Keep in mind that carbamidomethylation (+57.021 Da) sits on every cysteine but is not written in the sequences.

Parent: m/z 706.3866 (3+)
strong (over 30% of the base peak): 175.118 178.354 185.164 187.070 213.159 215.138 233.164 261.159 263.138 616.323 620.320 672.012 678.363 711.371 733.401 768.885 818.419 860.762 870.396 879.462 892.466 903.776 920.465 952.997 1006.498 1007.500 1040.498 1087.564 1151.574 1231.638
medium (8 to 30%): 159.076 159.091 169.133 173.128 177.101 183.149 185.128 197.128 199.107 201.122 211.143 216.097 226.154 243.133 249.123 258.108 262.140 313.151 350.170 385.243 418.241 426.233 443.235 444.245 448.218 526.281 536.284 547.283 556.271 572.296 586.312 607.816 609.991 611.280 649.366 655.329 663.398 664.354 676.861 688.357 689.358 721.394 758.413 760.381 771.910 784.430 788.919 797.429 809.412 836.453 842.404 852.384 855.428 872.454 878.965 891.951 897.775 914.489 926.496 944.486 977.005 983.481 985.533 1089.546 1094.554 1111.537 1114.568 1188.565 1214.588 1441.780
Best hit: VIFTNTPIPKPQGIYWDK (firm)
PTMs: none | Chemical formula: C102H153N23O26 | Share of listed intensity explained: 24% | Backbone bonds with an ion: 9 of 17 | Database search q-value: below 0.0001 | Precursor neutral mass: 2116.138 Da | Order not fixed by the main ion series: V1-I2, T4-N5, P7-I8, P9-K10, P11-I14, D17-K18
What each peak is:
  262.140 y2
  448.218 y3
  611.280 y4
  1006.498 y8
  1231.638 y10
  616.323 y10^2
  1441.780 y12
  721.394 y12^2
  771.910 y13^2
  879.462 y15^2
  952.997 y16^2
  213.159 b2
  216.097 y3-17^2
  607.816 y10-17^2
  664.354 y11-17^2
  944.486 y16-17^2
  977.005 b17-18^2
  185.164 a2
  313.151 internal-NTP
  426.233 internal-NTPI
  159.091 immonium W
  1007.500 y8 M+1

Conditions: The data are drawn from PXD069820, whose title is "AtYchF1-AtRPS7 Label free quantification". Sample from Arabidopsis thaliana. Peptides were produced with trypsin as the protease. MS/MS on Orbitrap Fusion Lumos, fragmentation by HCD.